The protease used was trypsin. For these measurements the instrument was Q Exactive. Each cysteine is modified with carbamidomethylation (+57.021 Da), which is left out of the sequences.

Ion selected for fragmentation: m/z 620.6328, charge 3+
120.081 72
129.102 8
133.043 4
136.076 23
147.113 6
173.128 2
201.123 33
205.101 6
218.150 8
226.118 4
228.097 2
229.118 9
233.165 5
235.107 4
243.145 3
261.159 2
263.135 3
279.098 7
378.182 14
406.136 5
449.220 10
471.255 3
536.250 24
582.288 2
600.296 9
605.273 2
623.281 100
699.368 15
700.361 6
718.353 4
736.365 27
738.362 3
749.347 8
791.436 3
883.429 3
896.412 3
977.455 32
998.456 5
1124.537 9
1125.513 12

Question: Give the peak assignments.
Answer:
623.28 → y6
120.08 → immonium F
201.12 → a2
977.46 → b8
736.37 → y7
536.25 → y5
136.08 → immonium Y
699.37 → b6
378.18 → y3
449.22 → y4
1124.54 → b9
229.12 → b2
600.30 → b5
129.10 → y1-H2O
218.15 → y2
279.10 → int YD
147.11 → y1
233.17 → int FL-CO
406.14 → int SSAC
998.46 → y9
133.04 → immonium C(cam)
718.35 → y7-H2O
471.26 → b4
883.43 → y8
243.15 → int NK
605.27 → y6-H2O
582.29 → b5-H2O
261.16 → int FL

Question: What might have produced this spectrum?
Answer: DLNKEVYDFLSSACAK
Confidence: 0.99